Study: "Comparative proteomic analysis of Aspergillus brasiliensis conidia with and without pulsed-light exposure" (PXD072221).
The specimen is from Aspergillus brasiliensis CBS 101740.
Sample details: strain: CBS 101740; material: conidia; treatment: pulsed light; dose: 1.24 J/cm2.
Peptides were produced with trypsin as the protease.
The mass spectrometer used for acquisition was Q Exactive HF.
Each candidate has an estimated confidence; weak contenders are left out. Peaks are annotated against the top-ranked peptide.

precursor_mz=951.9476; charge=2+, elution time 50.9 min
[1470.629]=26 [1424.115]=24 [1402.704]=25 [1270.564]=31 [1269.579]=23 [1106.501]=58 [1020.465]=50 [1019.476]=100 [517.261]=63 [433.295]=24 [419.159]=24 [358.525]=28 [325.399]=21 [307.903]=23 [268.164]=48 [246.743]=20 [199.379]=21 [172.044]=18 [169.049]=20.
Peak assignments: 1019.476 y9 | 517.261 y5 | 1106.501 y10 | 268.164 b3-18 | 1470.629 y13 | 1269.579 y11
Best hit: ATIFSNYSPYNQPEGSK - fairly high
Modifications: none
Elemental formula: C85H123N21O29
Monoisotopic mass: 1901.8796 Da
Share of listed intensity explained: 49%
Cleavages seen: 5 of 16
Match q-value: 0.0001
Protein match: Amine oxidase domain-containing protein (ASPBRDRAFT_38309, A0A1L9UWC2)
Location: 350-366
Species: Aspergillus brasiliensis
Observed mass: 1901.881 Da
Order taken from the database: A1-F4, S5-N6, P9-Q12, P13-K17